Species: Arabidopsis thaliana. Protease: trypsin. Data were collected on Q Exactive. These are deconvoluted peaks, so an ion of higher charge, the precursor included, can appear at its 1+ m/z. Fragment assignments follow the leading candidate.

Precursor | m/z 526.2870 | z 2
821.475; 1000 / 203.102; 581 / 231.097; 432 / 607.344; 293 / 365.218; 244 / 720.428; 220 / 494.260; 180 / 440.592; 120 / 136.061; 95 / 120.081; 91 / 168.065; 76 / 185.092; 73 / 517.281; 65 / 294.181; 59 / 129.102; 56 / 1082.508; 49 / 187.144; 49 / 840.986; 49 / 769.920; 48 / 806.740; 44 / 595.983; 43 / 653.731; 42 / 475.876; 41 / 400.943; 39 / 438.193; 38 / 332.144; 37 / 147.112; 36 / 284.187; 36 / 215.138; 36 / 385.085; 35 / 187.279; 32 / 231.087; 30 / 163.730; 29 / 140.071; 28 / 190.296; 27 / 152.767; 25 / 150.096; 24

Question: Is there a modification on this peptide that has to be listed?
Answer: No, there is none to report.

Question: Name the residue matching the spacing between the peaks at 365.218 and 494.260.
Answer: Taking the difference yields 129.042, in agreement with glutamate (E), residue mass 129.043.

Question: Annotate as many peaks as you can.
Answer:
147.112  y1
294.181  y2
365.218  y3
494.260  y4
607.344  y5
720.428  y6
821.475  y7
231.097  b2
332.144  b3
129.102  y1-H2O
203.102  a2
517.281  parent-H2O²⁺
187.144  int TL-CO
215.138  int TL
120.081  imm. F

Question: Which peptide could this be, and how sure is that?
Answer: TETLIEAFK (secure, 99%)

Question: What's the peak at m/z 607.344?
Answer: m/z 607.344 is y5: the last 5 residues (IEAFK), charge 1+.

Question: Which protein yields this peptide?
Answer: UBP1-associated protein 2A (UBA2A, Q9LES2), residues 153 to 161.

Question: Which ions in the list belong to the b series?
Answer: b2 and b3.